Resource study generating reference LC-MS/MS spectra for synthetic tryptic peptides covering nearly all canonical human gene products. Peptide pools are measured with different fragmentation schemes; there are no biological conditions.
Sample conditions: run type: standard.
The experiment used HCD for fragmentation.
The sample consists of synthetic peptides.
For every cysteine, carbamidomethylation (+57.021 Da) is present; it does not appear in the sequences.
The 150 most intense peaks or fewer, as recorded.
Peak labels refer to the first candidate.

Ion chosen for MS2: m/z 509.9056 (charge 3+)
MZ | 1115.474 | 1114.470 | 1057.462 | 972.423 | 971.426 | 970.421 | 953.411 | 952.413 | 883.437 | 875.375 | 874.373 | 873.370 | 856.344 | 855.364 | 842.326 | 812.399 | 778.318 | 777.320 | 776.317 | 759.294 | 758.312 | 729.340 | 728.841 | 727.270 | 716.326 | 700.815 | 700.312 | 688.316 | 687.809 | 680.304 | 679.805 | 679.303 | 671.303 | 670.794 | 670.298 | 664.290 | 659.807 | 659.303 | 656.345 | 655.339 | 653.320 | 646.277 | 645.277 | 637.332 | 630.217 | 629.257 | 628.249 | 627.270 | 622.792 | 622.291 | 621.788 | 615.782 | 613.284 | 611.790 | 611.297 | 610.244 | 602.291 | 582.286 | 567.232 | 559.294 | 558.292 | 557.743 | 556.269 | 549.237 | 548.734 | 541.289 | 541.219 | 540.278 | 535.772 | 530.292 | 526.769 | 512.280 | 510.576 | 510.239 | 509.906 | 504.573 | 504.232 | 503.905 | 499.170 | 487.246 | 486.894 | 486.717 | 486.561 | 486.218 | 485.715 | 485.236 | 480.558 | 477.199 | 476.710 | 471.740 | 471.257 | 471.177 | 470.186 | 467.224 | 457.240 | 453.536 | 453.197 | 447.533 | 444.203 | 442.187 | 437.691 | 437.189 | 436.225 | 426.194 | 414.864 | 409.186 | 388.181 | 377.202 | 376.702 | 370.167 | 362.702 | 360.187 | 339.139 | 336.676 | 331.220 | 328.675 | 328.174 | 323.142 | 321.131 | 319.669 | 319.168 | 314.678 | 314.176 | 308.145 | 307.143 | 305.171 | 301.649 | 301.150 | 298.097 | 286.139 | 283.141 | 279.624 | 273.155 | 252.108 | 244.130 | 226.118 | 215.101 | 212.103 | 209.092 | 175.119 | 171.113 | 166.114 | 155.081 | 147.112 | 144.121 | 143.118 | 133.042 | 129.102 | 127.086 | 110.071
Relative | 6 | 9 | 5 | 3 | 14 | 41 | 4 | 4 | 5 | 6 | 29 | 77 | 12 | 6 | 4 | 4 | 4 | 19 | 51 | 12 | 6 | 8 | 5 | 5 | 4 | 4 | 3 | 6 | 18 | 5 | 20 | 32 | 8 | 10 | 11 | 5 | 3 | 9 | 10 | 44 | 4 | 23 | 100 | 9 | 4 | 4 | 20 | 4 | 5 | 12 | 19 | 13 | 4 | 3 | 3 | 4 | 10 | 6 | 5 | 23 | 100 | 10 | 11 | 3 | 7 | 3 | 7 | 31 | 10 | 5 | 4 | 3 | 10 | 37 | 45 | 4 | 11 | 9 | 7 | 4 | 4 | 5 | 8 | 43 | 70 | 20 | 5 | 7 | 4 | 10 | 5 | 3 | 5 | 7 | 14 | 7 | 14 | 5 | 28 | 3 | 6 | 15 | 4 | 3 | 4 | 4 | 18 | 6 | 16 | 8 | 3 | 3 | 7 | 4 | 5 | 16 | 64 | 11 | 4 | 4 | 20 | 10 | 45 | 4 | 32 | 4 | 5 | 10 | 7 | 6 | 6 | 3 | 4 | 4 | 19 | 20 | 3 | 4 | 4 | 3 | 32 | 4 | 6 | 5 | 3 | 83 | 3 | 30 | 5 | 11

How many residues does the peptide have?
It contains 14 residues.

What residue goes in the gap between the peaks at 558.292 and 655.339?
A difference of 97.047 is observed; it matches proline (P), residue mass 97.053.

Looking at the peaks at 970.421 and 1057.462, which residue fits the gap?
The residue mass of serine (S) is 87.032, which matches the gap of 87.041.

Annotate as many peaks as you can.
147.11: y1 +K, 307.14: y2 +C, 444.20: y3 +H, 279.62: y4^2 +N, 645.28: y5 +S, 323.14: y5^2, 776.32: y6 +M, 873.37: y7 +P, 437.19: y7^2, 970.42: y8 +P, 485.72: y8^2, 1057.46: y9 +S, 1114.47: y10 +G, 557.74: y10^2, 621.79: y11^2 +K, 414.86: y11^3, 679.30: y12^2 +D, 728.84: y13^2 +V, 171.11: b2 +AV, 286.14: b3 +D, 471.26: b5 +KG, 558.29: b6 +S, 655.34: b7 +P, 328.17: b7^2, 376.70: b8^2 +P, 883.44: b9 +M, 129.10: y1-H2O, 426.19: y3-H2O, 541.22: y4-NH3, 627.27: y5-H2O, 628.25: y5-NH3, 758.31: y6-H2O, 759.29: y6-NH3, 855.36: y7-H2O, 856.34: y7-NH3, 952.41: y8-H2O, 476.71: y8-H2O^2, 477.20: y8-NH3^2, 548.73: y10-H2O^2, 613.28: y11-NH3^2, 670.30: y12-H2O^2, 540.28: b6-H2O, 637.33: b7-H2O, 319.17: b7-H2O^2, 143.12: a2, 530.29: a6, 503.91: precursor-H2O^3, 504.23: precursor-NH3^3, 509.91: precursor^3, 215.10: VD internal, 244.13: DK internal, 252.11: NH internal, 273.16: KGS internal, 298.10: HC internal, 301.15: DKG internal, 321.13: SNH-H2O internal, 339.14: SNH internal, 388.18: DKGS internal, 499.17: SNHC internal, 567.23: PMSNH internal, 664.29: PPMSNH internal, 727.27: PMSNHC internal, 110.07: imm. H, 133.04: imm. C(cam), 144.12: a2 isotope, 308.15: y2 isotope, 319.67: b7-H2O^2 isotope, 328.68: b7^2 isotope, 377.20: b8^2 isotope, 437.69: y7^2 isotope, 486.22: y8^2 isotope, 486.72: y8^2 2nd isotope, 510.24: precursor^3 isotope, 510.58: precursor^3 2nd isotope, 549.24: y10-H2O^2 isotope, 559.29: b6 isotope, 622.29: y11^2 isotope, 622.79: y11^2 2nd isotope, 629.26: y5-NH3 isotope, 646.28: y5 isotope, 656.35: b7 isotope, 670.79: y12-H2O^2 isotope, 679.81: y12^2 isotope, 680.30: y12^2 2nd isotope, 777.32: y6 isotope, 778.32: y6 2nd isotope, 874.37: y7 isotope, 875.38: y7 2nd isotope, 953.41: y8-H2O isotope, 971.43: y8 isotope, 972.42: y8 2nd isotope, 1115.47: y10 isotope

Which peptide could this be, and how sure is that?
{"AVDKGSPPMSNHCK": "99%"}